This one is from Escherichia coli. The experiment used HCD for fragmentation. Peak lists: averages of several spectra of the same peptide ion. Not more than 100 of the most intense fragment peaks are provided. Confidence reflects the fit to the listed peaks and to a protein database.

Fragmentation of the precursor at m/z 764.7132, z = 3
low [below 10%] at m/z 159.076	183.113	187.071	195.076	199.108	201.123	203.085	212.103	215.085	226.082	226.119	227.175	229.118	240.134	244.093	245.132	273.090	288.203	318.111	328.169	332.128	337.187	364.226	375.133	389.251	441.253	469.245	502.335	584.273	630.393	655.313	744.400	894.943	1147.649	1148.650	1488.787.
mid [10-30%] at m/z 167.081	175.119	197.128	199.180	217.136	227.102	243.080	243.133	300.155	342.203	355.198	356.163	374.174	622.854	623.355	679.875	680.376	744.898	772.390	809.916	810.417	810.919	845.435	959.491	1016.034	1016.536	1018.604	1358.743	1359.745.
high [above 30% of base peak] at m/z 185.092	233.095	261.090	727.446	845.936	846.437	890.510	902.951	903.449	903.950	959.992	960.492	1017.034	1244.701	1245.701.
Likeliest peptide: EMLLDAMEN[Deamidated]PEKYPQLTIR - 99%
Share of listed intensity explained: 57%; Cleavages seen: 12 of 18; Protein: Formate acetyltransferase 1 (pflB, P09373); Protein's organism: Escherichia coli; Order not fixed by the main ion series: E1-M2, L4-N9
Peak assignments:
* 175.119 = y1
* 288.203 = y2
* 389.251 = y3
* 502.335 = y4
* 630.393 = y5
* 727.446 = y6
* 364.226 = y6^2+
* 890.510 = y7
* 1018.604 = y8
* 1147.649 = y9
* 1244.701 = y10
* 622.854 = y10^2+
* 959.992 = y16^2+
* 261.090 = b2
* 374.174 = b3
* 243.080 = b2-H2O
* 356.163 = b3-H2O
* 469.245 = b4-H2O
* 584.273 = b5-H2O
* 655.313 = b6-H2O
* 233.095 = a2
* 159.076 = internal-DA-CO
* 187.071 = internal-DA
* 199.108 = internal-PE-CO
* 199.180 = internal-LL-CO
* 201.123 = internal-LD-CO
* 203.085 = internal-AM
* 217.136 = internal-ML-CO
* 226.119 = internal-PQ
* 227.102 = internal-PE
* 227.175 = internal-LL
* 229.118 = internal-LD
* 245.132 = internal-ML
* 300.155 = internal-LDA
* 318.111 = internal-DAM
* 332.128 = internal-AME
* 337.187 = internal-PEK-H2O
* 342.203 = internal-LLD
* 355.198 = internal-PEK
* 623.355 = y10^2+ isotope
* 960.492 = y16^2+ isotope
* 1148.650 = y9 isotope
* 1245.701 = y10 isotope